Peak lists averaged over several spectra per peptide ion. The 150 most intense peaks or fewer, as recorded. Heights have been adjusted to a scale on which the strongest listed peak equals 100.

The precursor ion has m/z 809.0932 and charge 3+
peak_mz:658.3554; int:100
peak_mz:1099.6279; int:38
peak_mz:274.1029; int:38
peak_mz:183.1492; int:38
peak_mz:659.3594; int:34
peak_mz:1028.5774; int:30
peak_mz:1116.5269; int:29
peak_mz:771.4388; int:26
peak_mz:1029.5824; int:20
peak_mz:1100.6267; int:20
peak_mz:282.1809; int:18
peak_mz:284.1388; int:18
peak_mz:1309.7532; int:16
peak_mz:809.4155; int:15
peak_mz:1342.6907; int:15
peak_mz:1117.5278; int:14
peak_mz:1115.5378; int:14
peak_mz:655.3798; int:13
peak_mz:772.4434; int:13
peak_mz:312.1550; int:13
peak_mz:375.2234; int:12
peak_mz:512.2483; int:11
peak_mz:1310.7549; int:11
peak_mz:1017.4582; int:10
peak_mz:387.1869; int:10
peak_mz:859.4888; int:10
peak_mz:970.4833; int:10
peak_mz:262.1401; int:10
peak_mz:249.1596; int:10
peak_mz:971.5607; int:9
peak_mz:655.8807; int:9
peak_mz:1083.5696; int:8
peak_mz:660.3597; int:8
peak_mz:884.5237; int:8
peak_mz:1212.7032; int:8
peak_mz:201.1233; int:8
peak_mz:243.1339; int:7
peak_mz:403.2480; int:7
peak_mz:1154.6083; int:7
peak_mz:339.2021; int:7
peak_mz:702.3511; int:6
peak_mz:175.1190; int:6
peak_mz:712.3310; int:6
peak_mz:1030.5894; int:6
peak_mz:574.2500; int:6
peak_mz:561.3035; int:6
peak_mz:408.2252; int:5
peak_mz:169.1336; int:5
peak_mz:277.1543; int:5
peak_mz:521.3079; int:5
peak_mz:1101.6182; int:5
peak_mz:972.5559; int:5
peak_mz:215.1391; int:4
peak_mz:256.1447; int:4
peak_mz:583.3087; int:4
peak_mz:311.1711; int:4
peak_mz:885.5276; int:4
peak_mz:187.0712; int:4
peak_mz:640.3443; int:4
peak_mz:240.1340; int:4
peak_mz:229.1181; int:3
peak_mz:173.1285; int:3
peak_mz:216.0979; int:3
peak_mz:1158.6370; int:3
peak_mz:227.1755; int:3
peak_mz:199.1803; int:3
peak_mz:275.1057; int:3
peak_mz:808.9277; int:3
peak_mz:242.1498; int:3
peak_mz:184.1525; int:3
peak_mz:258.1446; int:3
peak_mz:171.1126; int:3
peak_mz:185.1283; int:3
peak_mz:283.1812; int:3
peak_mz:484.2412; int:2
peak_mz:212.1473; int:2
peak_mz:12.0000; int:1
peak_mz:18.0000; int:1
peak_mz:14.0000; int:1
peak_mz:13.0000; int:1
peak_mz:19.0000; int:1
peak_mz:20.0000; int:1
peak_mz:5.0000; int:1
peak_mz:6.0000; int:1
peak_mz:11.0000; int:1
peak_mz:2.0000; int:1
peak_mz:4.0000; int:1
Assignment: SGELPVDN[+0.9840]FGVPLAGSLIPWIDK, probability 99%
Modifications: deamidation on N8 | Molecular formula: C113H173N25O34 | Matched intensity: 70% | Cleavages seen: 15 of 22 | From protein: Aspartate-semialdehyde dehydrogenase (asd, P0A9Q9) | Organism: Escherichia coli | Stretches of unproven order: S1-E3, D7-G10, L13-A14, D22-K23
Identified fragments: y2 (262.14), y3 (375.22), y4 (561.30), y5 (658.36), y6 (771.44), y7 (884.52), y8 (971.56), y9 (1028.58), y11 (1212.70), y12 (1309.75), y12^2+ (655.38), b3 (274.10), b4 (387.19), b5 (484.24), b6 (583.31), b10 (1017.46), b11 (1116.53), y5-H2O (640.34), internal SL-CO (173.13), internal LA (185.13), internal GE (187.07), internal LI-CO (199.18), internal SL (201.12), internal EL-CO (215.14), internal AGS (216.10), internal LI (227.18), internal ID (229.12), internal GSL-H2O (240.13), internal LAG (242.15), internal EL (243.13), internal PW-CO (256.14), internal GSL (258.14), internal PLA (282.18), internal PW (284.14), internal PVD (312.16), internal PLAG (339.20), internal PWID (512.25), internal PVDN[+0.9840]F (574.25), b3 13C (275.11), internal PLA 13C (283.18), y12^2+ 13C (655.88), y5 13C (659.36), y5 13C2 (660.36), y6 13C (772.44), y7 13C (885.53), y8 13C (972.56), y9 13C (1029.58), y9 13C2 (1030.59), b11 13C (1117.53), y12 13C (1310.75)

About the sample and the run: The sample was prepared from Escherichia coli. Fragmentation mode: HCD.